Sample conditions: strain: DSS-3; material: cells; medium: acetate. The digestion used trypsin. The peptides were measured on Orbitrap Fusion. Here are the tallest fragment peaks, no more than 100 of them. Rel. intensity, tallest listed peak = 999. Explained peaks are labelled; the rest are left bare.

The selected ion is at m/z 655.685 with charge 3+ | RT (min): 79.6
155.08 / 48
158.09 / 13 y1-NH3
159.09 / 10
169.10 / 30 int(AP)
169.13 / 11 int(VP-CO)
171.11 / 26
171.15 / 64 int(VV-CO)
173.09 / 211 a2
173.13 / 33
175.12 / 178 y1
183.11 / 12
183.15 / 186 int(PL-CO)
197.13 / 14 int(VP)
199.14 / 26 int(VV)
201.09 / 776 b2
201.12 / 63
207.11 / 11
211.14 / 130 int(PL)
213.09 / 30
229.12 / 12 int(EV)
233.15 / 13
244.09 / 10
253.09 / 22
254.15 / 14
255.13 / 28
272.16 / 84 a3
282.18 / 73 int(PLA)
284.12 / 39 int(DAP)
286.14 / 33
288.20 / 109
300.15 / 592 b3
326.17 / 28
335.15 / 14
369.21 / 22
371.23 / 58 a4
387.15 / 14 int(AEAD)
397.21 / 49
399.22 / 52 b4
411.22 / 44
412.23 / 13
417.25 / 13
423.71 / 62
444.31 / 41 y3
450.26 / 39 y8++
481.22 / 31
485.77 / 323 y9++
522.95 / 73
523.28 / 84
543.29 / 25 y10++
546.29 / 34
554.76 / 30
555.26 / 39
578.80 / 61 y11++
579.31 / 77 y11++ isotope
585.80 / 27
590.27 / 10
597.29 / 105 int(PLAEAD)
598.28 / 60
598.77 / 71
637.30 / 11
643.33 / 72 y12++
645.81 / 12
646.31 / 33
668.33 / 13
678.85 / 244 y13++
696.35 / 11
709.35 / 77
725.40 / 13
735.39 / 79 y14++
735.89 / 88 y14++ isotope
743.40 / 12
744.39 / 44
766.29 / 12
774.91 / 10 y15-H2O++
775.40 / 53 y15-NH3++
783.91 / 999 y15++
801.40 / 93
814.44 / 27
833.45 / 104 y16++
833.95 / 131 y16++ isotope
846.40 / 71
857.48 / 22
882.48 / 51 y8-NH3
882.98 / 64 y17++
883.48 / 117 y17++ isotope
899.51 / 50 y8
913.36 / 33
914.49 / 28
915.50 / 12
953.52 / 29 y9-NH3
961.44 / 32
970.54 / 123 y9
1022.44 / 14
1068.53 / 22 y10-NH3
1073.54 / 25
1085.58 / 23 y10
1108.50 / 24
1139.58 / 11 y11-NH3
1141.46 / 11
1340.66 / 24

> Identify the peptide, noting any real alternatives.
1) AEVVPLAEADAPASAEIRR (99%)
Another precursor seems to contribute: LSFDHYEELR/2 at m/z 654.81, with b2 201.12, y2 288.20, y3 417.25, y4 546.29, y5 709.35, y6 846.40, y7 961.44, y8 1108.50